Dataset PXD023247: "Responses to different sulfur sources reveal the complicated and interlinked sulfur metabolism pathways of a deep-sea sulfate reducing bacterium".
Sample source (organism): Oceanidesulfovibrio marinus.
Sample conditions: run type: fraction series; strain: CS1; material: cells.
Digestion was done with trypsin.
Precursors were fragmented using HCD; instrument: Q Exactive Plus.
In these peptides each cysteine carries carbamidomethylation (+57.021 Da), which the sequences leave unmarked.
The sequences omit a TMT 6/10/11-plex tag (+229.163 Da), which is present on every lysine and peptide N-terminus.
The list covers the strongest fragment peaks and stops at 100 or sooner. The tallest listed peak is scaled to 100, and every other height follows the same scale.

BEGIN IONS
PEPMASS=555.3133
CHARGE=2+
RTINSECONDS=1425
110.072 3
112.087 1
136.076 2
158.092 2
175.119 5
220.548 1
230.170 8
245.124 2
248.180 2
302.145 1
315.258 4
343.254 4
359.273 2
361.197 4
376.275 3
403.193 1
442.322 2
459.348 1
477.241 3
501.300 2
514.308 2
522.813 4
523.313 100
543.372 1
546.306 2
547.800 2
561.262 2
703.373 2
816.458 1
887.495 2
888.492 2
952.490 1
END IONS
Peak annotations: y1 +R (175.119), b1 +L (343.254), b2 +V (442.322), b3 +T (543.372), y1-NH3 (158.092), y2-NH3 (245.124), y3-NH3 (302.145), y4-NH3 (403.193), y7-CH4SO (703.373), a1 (315.258), parent-CH4SO^2+ (523.313), parent-H2O^2+ (546.306), immonium R-NH3 (112.087), tag ion (230.170)
Peptide: LVTM[Oxidation]TGSR
Probability correct: 90%
Chemical formula: C43[13C]4H85N12[15N]O15S | Error: +0.6 ppm | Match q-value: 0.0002 | Source protein: ABC transporter substrate-binding protein (DQK91_19555, A0A6P1ZEQ2) | Position in protein: 264-271 | Order not shown by the fragments: M4-S7